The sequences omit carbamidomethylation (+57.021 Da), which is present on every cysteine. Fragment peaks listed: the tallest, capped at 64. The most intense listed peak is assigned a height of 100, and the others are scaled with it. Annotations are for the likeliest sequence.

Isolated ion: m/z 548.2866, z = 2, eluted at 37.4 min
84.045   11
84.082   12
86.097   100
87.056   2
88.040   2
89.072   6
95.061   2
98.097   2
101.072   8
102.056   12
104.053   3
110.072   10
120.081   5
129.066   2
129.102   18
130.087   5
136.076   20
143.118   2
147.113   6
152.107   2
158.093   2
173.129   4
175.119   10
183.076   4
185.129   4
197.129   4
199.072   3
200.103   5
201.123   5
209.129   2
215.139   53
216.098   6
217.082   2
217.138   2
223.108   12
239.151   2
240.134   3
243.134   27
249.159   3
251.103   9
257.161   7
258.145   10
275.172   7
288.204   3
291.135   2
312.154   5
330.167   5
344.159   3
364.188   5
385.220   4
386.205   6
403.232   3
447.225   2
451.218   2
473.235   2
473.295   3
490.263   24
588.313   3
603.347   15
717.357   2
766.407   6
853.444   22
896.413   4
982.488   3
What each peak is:
147.113	y1 +K
275.172	y2 +Q
403.232	y3 +Q
490.263	y4 +S
603.347	y5 +I
766.407	y6 +Y
853.444	y7 +S
982.488	y8 +E
243.134	b2 +LE
330.167	b3 +S
129.102	y1-H2O
130.087	y1-NH3
257.161	y2-H2O
258.145	y2-NH3
385.220	y3-H2O
386.205	y3-NH3
473.235	y4-NH3
312.154	b3-H2O
215.139	a2
173.129	int. IS-CO
199.072	int. ES-H2O
201.123	int. IS
216.098	int. SQ
217.082	int. ES
223.108	int. SY-CO
251.103	int. SY
344.159	int. SQQ
364.188	int. SYI
451.218	int. SYIS
84.045	Imm-E-H2O
84.082	Imm-K-NH3
86.097	Imm-L/I
101.072	Imm-Q
102.056	Imm-E
136.076	Imm-Y
Proposed sequence: LESYISQQK 99%
Modifications: none
Explained intensity: 82%
Backbone bonds with an ion: 8 of 8
Protein: Transient receptor potential cation channel subfamily M member 4 (TRPM4, Q8TD43)
Observed mass: 1094.559 Da
Residues whose order the peaks leave open: none

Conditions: Derived from Homo sapiens. Experimental condition: material: colon mucosa biopsy (sigmoid); clinical group: healthy control; method: nanoLC C18, Q Exactive Plus, positive DDA, label-free. Protein digestion was performed with trypsin. MS2 fragmentation method: HCD.